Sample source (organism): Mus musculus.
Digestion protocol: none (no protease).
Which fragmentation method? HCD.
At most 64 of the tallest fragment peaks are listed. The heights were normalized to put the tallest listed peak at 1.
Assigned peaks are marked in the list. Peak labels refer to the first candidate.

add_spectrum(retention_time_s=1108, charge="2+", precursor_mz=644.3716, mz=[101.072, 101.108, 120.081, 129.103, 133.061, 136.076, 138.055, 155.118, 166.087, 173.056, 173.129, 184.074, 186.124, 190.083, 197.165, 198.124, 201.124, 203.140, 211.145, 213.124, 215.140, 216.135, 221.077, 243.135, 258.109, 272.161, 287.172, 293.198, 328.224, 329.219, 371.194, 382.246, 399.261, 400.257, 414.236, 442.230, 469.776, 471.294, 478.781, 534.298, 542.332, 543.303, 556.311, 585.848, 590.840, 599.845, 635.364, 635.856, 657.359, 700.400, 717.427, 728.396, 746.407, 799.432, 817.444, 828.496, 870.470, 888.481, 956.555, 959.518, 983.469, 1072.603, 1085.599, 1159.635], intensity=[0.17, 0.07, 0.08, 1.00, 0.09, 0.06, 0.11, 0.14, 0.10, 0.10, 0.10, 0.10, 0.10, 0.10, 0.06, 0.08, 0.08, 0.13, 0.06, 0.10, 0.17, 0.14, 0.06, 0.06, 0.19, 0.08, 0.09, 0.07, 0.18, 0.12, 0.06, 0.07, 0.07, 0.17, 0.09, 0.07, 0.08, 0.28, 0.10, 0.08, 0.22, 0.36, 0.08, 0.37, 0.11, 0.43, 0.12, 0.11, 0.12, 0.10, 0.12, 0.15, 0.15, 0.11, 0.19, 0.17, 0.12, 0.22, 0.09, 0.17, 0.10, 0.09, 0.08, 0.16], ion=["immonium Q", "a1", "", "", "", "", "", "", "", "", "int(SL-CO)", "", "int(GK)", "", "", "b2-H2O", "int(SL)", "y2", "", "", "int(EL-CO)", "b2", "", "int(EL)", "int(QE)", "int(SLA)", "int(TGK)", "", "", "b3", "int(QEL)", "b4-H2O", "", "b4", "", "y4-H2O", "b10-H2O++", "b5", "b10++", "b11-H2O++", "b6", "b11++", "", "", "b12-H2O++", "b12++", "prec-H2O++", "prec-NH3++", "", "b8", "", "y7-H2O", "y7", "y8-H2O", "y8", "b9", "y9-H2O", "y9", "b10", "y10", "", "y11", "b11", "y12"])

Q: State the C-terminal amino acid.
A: Alanine [A].

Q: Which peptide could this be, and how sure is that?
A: KSLAAATGKQELA 0.99

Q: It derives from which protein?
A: Somatostatin (Sst, P60041), residues 37 to 49.

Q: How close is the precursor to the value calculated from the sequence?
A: Expected m/z 644.3670; deviation +7.2 ppm.